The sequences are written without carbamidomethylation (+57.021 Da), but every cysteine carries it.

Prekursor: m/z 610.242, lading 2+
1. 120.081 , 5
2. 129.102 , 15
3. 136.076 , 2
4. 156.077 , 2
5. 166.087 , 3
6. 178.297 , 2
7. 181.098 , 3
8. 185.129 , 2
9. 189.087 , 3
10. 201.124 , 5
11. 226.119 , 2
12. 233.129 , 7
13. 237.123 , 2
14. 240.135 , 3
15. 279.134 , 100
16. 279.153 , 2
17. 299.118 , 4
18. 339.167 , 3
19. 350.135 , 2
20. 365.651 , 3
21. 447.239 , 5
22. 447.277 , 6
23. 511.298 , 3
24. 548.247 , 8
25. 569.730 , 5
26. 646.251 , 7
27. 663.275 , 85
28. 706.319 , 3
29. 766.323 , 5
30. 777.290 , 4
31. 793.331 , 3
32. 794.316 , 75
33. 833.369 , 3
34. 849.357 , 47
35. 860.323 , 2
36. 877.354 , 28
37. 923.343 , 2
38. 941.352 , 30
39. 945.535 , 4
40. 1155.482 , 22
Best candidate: RDFEDMM[Oxidation]PY
Conf.: 99%
From protein: Stress-induced protein 1 (sip-1, Q20363); Residues: 16-24; Order not shown by the fragments: R1-E4, P8-Y9
Annotated peaks: immonium F 120.08, immonium Y 136.08, y2+ 279.13, b4+ 548.25, b5-NH3+ 646.25, b5+ 663.28, a6+ 766.32, b6-NH3+ 777.29, b6+ 794.32, b7-CH4SO+ 877.35, b7-H2O+ 923.34, b7+ 941.35

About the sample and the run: The analysed material came from Caenorhabditis elegans. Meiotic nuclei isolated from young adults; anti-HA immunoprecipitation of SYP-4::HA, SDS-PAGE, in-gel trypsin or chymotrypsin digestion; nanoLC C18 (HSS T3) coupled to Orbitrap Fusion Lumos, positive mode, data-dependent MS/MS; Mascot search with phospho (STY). Conditions of this sample: strain: syp-4::ha(ie29); gfp::cosa-1(meIs8); genotype: HA-tagged SYP-4, GFP-tagged COSA-1; material: meiotic nuclei from germline; time: young adult (48 hours after L1); medium: peptone-enriched nematode growth medium with E. coli OP50; treatment: bait: anti-HA antibody (SYP-4::HA); extract: anti-HA immunoprecipitation, in-gel digestion. The sample was digested using chymotrypsin.